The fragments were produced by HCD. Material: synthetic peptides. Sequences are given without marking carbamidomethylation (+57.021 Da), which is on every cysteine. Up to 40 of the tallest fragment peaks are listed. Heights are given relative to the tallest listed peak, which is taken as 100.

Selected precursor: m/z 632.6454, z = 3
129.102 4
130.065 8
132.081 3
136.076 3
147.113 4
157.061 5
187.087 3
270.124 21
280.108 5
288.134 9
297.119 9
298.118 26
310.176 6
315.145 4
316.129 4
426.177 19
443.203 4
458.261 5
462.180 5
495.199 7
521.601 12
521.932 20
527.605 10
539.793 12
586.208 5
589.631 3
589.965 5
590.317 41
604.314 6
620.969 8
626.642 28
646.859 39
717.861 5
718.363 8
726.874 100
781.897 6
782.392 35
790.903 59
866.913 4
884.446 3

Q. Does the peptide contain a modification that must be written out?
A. The answer is no.

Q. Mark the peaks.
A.
* 147.113 = y(1)
* 310.176 = y(2)
* 458.261 = y(7) 2+
* 539.793 = y(8) 2+
* 590.317 = y(9) 2+
* 646.859 = y(10) 2+
* 726.874 = y(11) 2+
* 790.903 = y(12) 2+
* 527.605 = y(12) 3+
* 589.631 = y(13) 3+
* 316.129 = b(2)
* 129.102 = y(1)-H2O
* 718.363 = y(11)-NH3 2+
* 781.897 = y(12)-H2O 2+
* 782.392 = y(12)-NH3 2+
* 298.118 = b(2)-H2O
* 426.177 = b(3)-H2O
* 586.208 = b(4)-H2O
* 288.134 = a(2)
* 626.642 = prec-H2O 3+
* 315.145 = int(WQ)
* 136.076 = Y immonium
* 589.965 = y(13) 3+ isotope

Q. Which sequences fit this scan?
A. EWQCLTYAQRHLYK
Confidence: secure, 99%